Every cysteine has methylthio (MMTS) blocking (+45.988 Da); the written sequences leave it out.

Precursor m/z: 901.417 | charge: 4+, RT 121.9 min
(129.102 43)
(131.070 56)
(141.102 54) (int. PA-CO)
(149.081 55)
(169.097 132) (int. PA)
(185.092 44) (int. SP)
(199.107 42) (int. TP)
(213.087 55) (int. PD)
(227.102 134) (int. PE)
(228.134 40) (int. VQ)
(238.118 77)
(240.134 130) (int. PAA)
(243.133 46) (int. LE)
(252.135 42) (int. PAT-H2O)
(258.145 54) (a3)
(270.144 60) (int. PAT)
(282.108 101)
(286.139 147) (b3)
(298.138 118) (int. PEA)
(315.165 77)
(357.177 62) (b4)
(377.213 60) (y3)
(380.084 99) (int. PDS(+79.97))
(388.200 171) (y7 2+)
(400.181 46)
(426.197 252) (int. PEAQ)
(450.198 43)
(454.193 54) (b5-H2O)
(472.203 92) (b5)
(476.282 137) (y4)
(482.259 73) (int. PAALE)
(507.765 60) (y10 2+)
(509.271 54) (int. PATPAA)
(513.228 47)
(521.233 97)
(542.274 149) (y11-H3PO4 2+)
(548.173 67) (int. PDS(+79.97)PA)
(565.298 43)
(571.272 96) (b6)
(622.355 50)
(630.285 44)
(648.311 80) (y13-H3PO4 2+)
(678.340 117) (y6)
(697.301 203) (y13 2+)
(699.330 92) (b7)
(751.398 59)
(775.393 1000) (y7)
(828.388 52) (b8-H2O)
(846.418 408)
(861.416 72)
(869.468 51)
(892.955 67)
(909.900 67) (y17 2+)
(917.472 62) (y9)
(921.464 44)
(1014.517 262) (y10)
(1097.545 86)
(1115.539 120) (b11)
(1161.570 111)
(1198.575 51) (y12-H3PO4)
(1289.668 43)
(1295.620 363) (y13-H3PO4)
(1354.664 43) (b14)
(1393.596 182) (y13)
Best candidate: DGLADVQFPATPAALETSPEAQPDS(+79.97)PAAPSDVTTR, 0.99
Bonds covered: 15 of 34
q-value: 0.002
Protein: Uncharacterized protein (AXG93_2381s1380, A0A176VQ56)
Residues: 630-664
Organism: Marchantia polymorpha
Order not fixed by the main ion series: D1-L3, F8-T11, P12-A14, L15-S18, P19-Q22, P23-S25, S30-D31, T33-R35

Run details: Sample from Marchantia polymorpha. For digestion, trypsin was used. These are HCD spectra acquired on Orbitrap Exploris 480.